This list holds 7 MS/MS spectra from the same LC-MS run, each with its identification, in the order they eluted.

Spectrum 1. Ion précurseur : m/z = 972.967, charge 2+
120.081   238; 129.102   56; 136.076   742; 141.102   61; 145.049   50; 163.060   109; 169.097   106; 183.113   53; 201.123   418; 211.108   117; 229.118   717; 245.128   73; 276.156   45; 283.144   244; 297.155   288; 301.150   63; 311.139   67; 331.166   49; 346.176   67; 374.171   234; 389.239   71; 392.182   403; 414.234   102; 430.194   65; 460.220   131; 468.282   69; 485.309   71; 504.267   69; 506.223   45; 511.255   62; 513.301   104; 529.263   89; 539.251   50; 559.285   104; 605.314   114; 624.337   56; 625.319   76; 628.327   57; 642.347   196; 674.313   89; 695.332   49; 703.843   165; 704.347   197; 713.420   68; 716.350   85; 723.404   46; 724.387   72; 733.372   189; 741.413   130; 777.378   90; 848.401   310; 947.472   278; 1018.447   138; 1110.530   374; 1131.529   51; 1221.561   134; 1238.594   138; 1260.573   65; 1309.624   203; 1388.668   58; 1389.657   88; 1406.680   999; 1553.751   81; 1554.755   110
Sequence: EVYFPAQYVDQTDLEK
Reliability: almost certain
What each peak is:
120.081   238 imm(F); 129.102   56 y1-H2O; 136.076   742 imm(Y); 141.102   61 int. PA-CO; 145.049   50 unassigned; 163.060   109 unassigned; 169.097   106 int. PA; 183.113   53 unassigned; 201.123   418 a2; 211.108   117 b2-H2O; 229.118   717 b2; 245.128   73 int. FP; 276.156   45 y2; 283.144   244 int. YF-CO; 297.155   288 int. PAQ; 301.150   63 unassigned; 311.139   67 int. YF; 331.166   49 unassigned; 346.176   67 unassigned; 374.171   234 b3-H2O; 389.239   71 y3; 392.182   403 b3; 414.234   102 unassigned; 430.194   65 unassigned; 460.220   131 int. PAQY; 468.282   69 unassigned; 485.309   71 unassigned; 504.267   69 y4; 506.223   45 int. QYVD; 511.255   62 a4; 513.301   104 unassigned; 529.263   89 unassigned; 539.251   50 b4; 559.285   104 int. PAQYV; 605.314   114 y5; 624.337   56 unassigned; 625.319   76 unassigned; 628.327   57 unassigned; 642.347   196 unassigned; 674.313   89 int. PAQYVD; 695.332   49 y12-NH3++; 703.843   165 y12++; 704.347   197 y12++ M+1; 713.420   68 unassigned; 716.350   85 y6-NH3; 723.404   46 unassigned; 724.387   72 unassigned; 733.372   189 y6; 741.413   130 unassigned; 777.378   90 y13++; 848.401   310 y7; 947.472   278 y8; 1018.447   138 unassigned; 1110.530   374 y9; 1131.529   51 unassigned; 1221.561   134 y10-NH3; 1238.594   138 y10; 1260.573   65 unassigned; 1309.624   203 y11; 1388.668   58 y12-H2O; 1389.657   88 y12-NH3; 1406.680   999 y12; 1553.751   81 y13; 1554.755   110 y13 M+1

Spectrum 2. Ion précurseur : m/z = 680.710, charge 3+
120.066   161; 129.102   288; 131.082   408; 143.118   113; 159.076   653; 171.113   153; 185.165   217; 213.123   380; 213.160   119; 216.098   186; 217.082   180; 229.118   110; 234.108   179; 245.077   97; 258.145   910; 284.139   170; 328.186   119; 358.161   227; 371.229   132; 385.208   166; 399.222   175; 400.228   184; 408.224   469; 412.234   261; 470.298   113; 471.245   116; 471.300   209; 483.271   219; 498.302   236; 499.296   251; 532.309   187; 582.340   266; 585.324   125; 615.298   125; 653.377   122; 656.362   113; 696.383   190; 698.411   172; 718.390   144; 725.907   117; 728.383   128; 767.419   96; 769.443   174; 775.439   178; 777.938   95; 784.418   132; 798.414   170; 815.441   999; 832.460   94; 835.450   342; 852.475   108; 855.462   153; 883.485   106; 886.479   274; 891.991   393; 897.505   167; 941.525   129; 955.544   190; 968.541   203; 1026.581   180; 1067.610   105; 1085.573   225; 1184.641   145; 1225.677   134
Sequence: SAVLDELKVAQAPWKAVNT
Reliability: almost certain
What each peak is:
120.066   161 y1; 129.102   288 unassigned; 131.082   408 a2; 143.118   113 int. AV-CO; 159.076   653 b2; 171.113   153 int. AV; 185.165   217 int. VL-CO; 213.123   380 unassigned; 213.160   119 int. VL; 216.098   186 y2-H2O; 217.082   180 y2-NH3; 229.118   110 int. LD; 234.108   179 y2; 245.077   97 int. DE; 258.145   910 b3; 284.139   170 int. PW; 328.186   119 int. VLD; 358.161   227 int. LDE; 371.229   132 b4; 385.208   166 unassigned; 399.222   175 y7-H2O++; 400.228   184 unassigned; 408.224   469 y7++; 412.234   261 int. PWK; 470.298   113 int. ELKV; 471.245   116 int. LDEL; 471.300   209 unassigned; 483.271   219 int. APWK; 498.302   236 unassigned; 499.296   251 unassigned; 532.309   187 y5; 582.340   266 int. PWKAV; 585.324   125 unassigned; 615.298   125 b6; 653.377   122 unassigned; 656.362   113 unassigned; 696.383   190 int. PWKAVN; 698.411   172 unassigned; 718.390   144 y6; 725.907   117 unassigned; 728.383   128 b7; 767.419   96 unassigned; 769.443   174 unassigned; 775.439   178 unassigned; 777.938   95 y14++; 784.418   132 unassigned; 798.414   170 y7-NH3; 815.441   999 y7; 832.460   94 unassigned; 835.450   342 y15++; 852.475   108 unassigned; 855.462   153 unassigned; 883.485   106 y16-NH3++; 886.479   274 y8; 891.991   393 y16++; 897.505   167 unassigned; 941.525   129 y17++; 955.544   190 b9; 968.541   203 unassigned; 1026.581   180 b10; 1067.610   105 unassigned; 1085.573   225 y10; 1184.641   145 y11; 1225.677   134 b12

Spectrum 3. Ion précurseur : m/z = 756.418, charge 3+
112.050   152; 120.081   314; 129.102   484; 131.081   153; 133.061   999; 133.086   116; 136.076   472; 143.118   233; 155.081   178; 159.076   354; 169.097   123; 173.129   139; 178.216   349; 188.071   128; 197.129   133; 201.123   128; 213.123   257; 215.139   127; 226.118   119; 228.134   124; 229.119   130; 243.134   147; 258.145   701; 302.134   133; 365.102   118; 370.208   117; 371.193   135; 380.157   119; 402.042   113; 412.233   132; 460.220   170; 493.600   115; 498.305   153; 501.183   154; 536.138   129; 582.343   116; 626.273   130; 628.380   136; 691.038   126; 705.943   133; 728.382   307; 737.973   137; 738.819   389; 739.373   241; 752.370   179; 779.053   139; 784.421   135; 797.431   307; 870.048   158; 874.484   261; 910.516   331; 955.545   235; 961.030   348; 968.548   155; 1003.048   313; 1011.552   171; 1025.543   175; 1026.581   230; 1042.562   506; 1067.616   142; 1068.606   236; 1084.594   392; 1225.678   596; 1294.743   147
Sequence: SAVLDELKVAQAPWKAVNTLN
Reliability: highly likely
What each peak is:
112.050   152 unassigned; 120.081   314 unassigned; 129.102   484 unassigned; 131.081   153 a2; 133.061   999 y1; 133.086   116 unassigned; 136.076   472 unassigned; 143.118   233 unassigned; 155.081   178 unassigned; 159.076   354 b2; 169.097   123 unassigned; 173.129   139 unassigned; 178.216   349 unassigned; 188.071   128 unassigned; 197.129   133 unassigned; 201.123   128 unassigned; 213.123   257 unassigned; 215.139   127 unassigned; 226.118   119 unassigned; 228.134   124 y2-H2O; 229.119   130 y2-NH3; 243.134   147 unassigned; 258.145   701 b3; 302.134   133 unassigned; 365.102   118 unassigned; 370.208   117 int. VAQA; 371.193   135 unassigned; 380.157   119 unassigned; 402.042   113 unassigned; 412.233   132 int. PWK; 460.220   170 unassigned; 493.600   115 unassigned; 498.305   153 unassigned; 501.183   154 unassigned; 536.138   129 unassigned; 582.343   116 int. PWKAV; 626.273   130 unassigned; 628.380   136 unassigned; 691.038   126 unassigned; 705.943   133 unassigned; 728.382   307 b7; 737.973   137 unassigned; 738.819   389 unassigned; 739.373   241 unassigned; 752.370   179 unassigned; 779.053   139 unassigned; 784.421   135 unassigned; 797.431   307 unassigned; 870.048   158 unassigned; 874.484   261 unassigned; 910.516   331 unassigned; 955.545   235 b9; 961.030   348 b18++; 968.548   155 unassigned; 1003.048   313 b19-NH3++; 1011.552   171 b19++; 1025.543   175 y9-NH3; 1026.581   230 b10; 1042.562   506 y9; 1067.616   142 unassigned; 1068.606   236 unassigned; 1084.594   392 unassigned; 1225.678   596 b12; 1294.743   147 unassigned

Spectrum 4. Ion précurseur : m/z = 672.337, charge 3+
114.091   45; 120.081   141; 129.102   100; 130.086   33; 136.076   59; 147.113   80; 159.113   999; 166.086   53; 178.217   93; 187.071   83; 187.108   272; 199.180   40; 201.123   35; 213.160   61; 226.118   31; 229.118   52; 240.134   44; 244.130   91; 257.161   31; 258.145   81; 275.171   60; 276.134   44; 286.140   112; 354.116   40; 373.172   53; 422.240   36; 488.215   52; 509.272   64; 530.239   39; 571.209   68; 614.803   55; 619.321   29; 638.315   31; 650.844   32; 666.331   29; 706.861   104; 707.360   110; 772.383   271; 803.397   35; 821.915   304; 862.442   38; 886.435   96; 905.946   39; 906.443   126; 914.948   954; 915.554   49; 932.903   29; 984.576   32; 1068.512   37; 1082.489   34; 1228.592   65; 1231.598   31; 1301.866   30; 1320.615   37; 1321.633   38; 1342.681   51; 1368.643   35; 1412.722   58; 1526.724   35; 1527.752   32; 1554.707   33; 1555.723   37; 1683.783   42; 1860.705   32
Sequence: SVGEVMAIGRTFEESFQK
Reliability: almost certain
What each peak is:
114.091   45 unassigned; 120.081   141 imm(F); 129.102   100 y1-H2O; 130.086   33 y1-NH3; 136.076   59 unassigned; 147.113   80 y1; 159.113   999 a2; 166.086   53 unassigned; 178.217   93 unassigned; 187.071   83 int. GE; 187.108   272 b2; 199.180   40 unassigned; 201.123   35 int. EV-CO; 213.160   61 unassigned; 226.118   31 b3-H2O; 229.118   52 int. EV; 240.134   44 unassigned; 244.130   91 b3; 257.161   31 y2-H2O; 258.145   81 y2-NH3; 275.171   60 y2; 276.134   44 int. FQ; 286.140   112 int. VGE; 354.116   40 unassigned; 373.172   53 b4; 422.240   36 y3; 488.215   52 unassigned; 509.272   64 y4; 530.239   39 unassigned; 571.209   68 unassigned; 614.803   55 y10++; 619.321   29 unassigned; 638.315   31 y5; 650.844   32 unassigned; 666.331   29 precursor-H2O+++; 706.861   104 y12++; 707.360   110 y12++ M+1; 772.383   271 y13++; 803.397   35 unassigned; 821.915   304 y14++; 862.442   38 unassigned; 886.435   96 y15++; 905.946   39 y16-H2O++; 906.443   126 y16-NH3++; 914.948   954 y16++; 915.554   49 unassigned; 932.903   29 unassigned; 984.576   32 unassigned; 1068.512   37 unassigned; 1082.489   34 unassigned; 1228.592   65 y10; 1231.598   31 unassigned; 1301.866   30 unassigned; 1320.615   37 unassigned; 1321.633   38 unassigned; 1342.681   51 unassigned; 1368.643   35 unassigned; 1412.722   58 y12; 1526.724   35 y13-NH3; 1527.752   32 unassigned; 1554.707   33 unassigned; 1555.723   37 unassigned; 1683.783   42 unassigned; 1860.705   32 unassigned

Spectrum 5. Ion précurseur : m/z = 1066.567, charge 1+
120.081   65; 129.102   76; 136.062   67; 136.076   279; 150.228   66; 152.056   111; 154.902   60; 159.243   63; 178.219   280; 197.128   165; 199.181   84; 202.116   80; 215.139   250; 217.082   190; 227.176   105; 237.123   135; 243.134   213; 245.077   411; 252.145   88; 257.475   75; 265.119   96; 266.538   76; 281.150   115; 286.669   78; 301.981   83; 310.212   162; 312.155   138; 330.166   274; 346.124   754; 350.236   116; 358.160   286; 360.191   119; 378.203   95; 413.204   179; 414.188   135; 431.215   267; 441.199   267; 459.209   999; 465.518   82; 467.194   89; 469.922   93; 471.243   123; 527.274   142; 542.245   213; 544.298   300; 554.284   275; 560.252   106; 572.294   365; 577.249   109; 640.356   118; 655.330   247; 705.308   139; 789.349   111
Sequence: LTDEILTYV
Reliability: almost certain
What each peak is:
120.081   65 unassigned; 129.102   76 unassigned; 136.062   67 unassigned; 136.076   279 imm(Y); 150.228   66 unassigned; 152.056   111 unassigned; 154.902   60 unassigned; 159.243   63 unassigned; 178.219   280 unassigned; 197.128   165 unassigned; 199.181   84 unassigned; 202.116   80 unassigned; 215.139   250 b2; 217.082   190 unassigned; 227.176   105 unassigned; 237.123   135 unassigned; 243.134   213 unassigned; 245.077   411 unassigned; 252.145   88 unassigned; 257.475   75 unassigned; 265.119   96 unassigned; 266.538   76 unassigned; 281.150   115 y2; 286.669   78 unassigned; 301.981   83 unassigned; 310.212   162 unassigned; 312.155   138 unassigned; 330.166   274 b3; 346.124   754 int. TDE; 350.236   116 unassigned; 358.160   286 int. DEI; 360.191   119 int. LTY-H2O; 378.203   95 int. LTY; 413.204   179 unassigned; 414.188   135 unassigned; 431.215   267 a4; 441.199   267 b4-H2O; 459.209   999 b4; 465.518   82 unassigned; 467.194   89 unassigned; 469.922   93 unassigned; 471.243   123 int. DEIL; 527.274   142 unassigned; 542.245   213 unassigned; 544.298   300 a5; 554.284   275 b5-H2O; 560.252   106 unassigned; 572.294   365 b5; 577.249   109 unassigned; 640.356   118 unassigned; 655.330   247 unassigned; 705.308   139 unassigned; 789.349   111 unassigned

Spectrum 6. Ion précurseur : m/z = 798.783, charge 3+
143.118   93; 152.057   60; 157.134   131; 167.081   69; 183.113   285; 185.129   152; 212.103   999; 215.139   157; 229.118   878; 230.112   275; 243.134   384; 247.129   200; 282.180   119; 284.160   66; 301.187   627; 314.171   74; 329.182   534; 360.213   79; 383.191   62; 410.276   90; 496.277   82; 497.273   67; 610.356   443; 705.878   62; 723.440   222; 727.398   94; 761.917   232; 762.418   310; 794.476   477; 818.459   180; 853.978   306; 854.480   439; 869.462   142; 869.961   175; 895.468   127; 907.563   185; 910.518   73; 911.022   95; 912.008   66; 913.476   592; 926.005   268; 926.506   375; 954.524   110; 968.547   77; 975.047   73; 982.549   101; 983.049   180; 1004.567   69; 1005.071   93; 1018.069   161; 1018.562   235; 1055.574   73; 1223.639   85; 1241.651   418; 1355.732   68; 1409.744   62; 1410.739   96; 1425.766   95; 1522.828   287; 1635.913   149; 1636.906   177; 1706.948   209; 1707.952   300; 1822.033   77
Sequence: ASAVPLAKTDTWPKDVGILALEV
Reliability: almost certain
What each peak is:
143.118   93 unassigned; 152.057   60 unassigned; 157.134   131 unassigned; 167.081   69 unassigned; 183.113   285 unassigned; 185.129   152 unassigned; 212.103   999 b3-H2O; 215.139   157 unassigned; 229.118   878 y2-H2O; 230.112   275 b3; 243.134   384 unassigned; 247.129   200 y2; 282.180   119 int. PLA; 284.160   66 unassigned; 301.187   627 a4; 314.171   74 int. ALE; 329.182   534 b4; 360.213   79 y3; 383.191   62 unassigned; 410.276   90 int. PLAK; 496.277   82 unassigned; 497.273   67 int. PKDVG; 610.356   443 b7; 705.878   62 unassigned; 723.440   222 unassigned; 727.398   94 unassigned; 761.917   232 unassigned; 762.418   310 unassigned; 794.476   477 unassigned; 818.459   180 unassigned; 853.978   306 unassigned; 854.480   439 unassigned; 869.462   142 b17++; 869.961   175 b17++ M+1; 895.468   127 unassigned; 907.563   185 unassigned; 910.518   73 y9-H2O; 911.022   95 unassigned; 912.008   66 unassigned; 913.476   592 unassigned; 926.005   268 b18++; 926.506   375 b18++ M+1; 954.524   110 b10; 968.547   77 unassigned; 975.047   73 unassigned; 982.549   101 b19++; 983.049   180 b19++ M+1; 1004.567   69 unassigned; 1005.071   93 unassigned; 1018.069   161 b20++; 1018.562   235 b20++ M+1; 1055.574   73 b11; 1223.639   85 b12-H2O; 1241.651   418 b12; 1355.732   68 unassigned; 1409.744   62 unassigned; 1410.739   96 unassigned; 1425.766   95 unassigned; 1522.828   287 unassigned; 1635.913   149 unassigned; 1636.906   177 unassigned; 1706.948   209 unassigned; 1707.952   300 unassigned; 1822.033   77 unassigned

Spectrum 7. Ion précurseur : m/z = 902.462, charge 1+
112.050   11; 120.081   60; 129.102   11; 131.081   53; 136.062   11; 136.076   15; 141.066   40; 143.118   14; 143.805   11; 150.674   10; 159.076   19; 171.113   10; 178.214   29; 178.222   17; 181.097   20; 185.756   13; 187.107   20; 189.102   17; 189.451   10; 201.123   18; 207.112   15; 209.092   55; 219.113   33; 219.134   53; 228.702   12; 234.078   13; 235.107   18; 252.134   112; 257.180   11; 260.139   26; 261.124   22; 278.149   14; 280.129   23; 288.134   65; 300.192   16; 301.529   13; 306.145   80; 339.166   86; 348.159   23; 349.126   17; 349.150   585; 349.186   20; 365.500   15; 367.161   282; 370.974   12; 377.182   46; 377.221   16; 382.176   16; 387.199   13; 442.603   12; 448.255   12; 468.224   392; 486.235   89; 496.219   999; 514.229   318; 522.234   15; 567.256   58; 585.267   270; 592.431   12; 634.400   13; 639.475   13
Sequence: [Gln->pyro-Glu]-QPASFAVSL
Reliability: almost certain
What each peak is:
112.050   11 unassigned; 120.081   60 imm(F); 129.102   11 unassigned; 131.081   53 int. AS-CO; 136.062   11 unassigned; 136.076   15 unassigned; 141.066   40 int. AS-H2O; 143.118   14 int. AV-CO; 143.805   11 unassigned; 150.674   10 unassigned; 159.076   19 int. AS; 171.113   10 int. AV; 178.214   29 unassigned; 178.222   17 unassigned; 181.097   20 a2; 185.756   13 unassigned; 187.107   20 int. VS; 189.102   17 unassigned; 189.451   10 unassigned; 201.123   18 y2-H2O; 207.112   15 int. SF-CO; 209.092   55 b2; 219.113   33 int. FA; 219.134   53 y2; 228.702   12 unassigned; 234.078   13 unassigned; 235.107   18 int. SF; 252.134   112 a3; 257.180   11 unassigned; 260.139   26 unassigned; 261.124   22 unassigned; 278.149   14 unassigned; 280.129   23 b3; 288.134   65 int. ASF-H2O; 300.192   16 y3-H2O; 301.529   13 unassigned; 306.145   80 int. ASF; 339.166   86 a4; 348.159   23 unassigned; 349.126   17 unassigned; 349.150   585 b4-H2O; 349.186   20 unassigned; 365.500   15 unassigned; 367.161   282 b4; 370.974   12 unassigned; 377.182   46 int. ASFA; 377.221   16 unassigned; 382.176   16 unassigned; 387.199   13 unassigned; 442.603   12 unassigned; 448.255   12 unassigned; 468.224   392 unassigned; 486.235   89 a5; 496.219   999 b5-H2O; 514.229   318 b5; 522.234   15 unassigned; 567.256   58 b6-H2O; 585.267   270 b6; 592.431   12 unassigned; 634.400   13 unassigned; 639.475   13 unassigned

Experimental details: Sample organism: Homo sapiens. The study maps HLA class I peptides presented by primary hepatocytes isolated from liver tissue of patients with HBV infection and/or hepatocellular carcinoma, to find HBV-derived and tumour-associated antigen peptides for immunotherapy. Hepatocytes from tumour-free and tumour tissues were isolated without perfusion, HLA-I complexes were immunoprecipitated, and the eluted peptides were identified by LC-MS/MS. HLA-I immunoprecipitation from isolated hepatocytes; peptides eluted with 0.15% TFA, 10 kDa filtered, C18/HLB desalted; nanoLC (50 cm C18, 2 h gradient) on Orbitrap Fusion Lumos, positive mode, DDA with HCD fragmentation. Experimental condition: extract: HLA-I bound peptides (immunoprecipitation). Undigested sample; no protease applied. Instrument and fragmentation method: Orbitrap Fusion Lumos, HCD.